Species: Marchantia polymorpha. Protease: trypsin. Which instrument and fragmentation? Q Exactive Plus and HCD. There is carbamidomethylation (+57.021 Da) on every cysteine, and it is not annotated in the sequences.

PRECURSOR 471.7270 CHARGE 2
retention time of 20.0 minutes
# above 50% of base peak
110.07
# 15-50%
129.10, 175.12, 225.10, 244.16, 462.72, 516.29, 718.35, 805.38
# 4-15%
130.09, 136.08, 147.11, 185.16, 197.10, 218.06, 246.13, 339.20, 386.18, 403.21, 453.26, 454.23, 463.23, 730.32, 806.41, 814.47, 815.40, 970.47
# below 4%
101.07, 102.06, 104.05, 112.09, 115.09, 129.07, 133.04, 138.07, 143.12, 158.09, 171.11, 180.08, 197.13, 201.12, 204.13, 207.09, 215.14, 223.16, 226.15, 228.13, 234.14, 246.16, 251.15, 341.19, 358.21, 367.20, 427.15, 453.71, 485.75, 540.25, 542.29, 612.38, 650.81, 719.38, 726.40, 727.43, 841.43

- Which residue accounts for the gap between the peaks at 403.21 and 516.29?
  The spacing of 113.08 matches leucine or isoleucine (L/I), whose residue mass is 113.08.

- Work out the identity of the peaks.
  [(175.12, "y1 +R"), (403.21, "y3 +PM"), (516.29, "y4 +L"), (718.35, "y6 +SD"), (805.38, "y7 +S"), (225.10, "b2 +HS"), (427.15, "b4 +SD"), (158.09, "y1-NH3"), (386.18, "y3-NH3"), (207.09, "b2-H2O"), (197.10, "a2"), (462.72, "p-H2O++"), (104.05, "imm M"), (110.07, "imm H"), (112.09, "imm R-NH3")]

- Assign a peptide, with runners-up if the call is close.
  HSSDLPMR (99%)

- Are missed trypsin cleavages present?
  None.

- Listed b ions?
  b2 and b4.

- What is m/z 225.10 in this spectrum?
  m/z 225.10: b2, the first 2 residues (HS), charge 1+.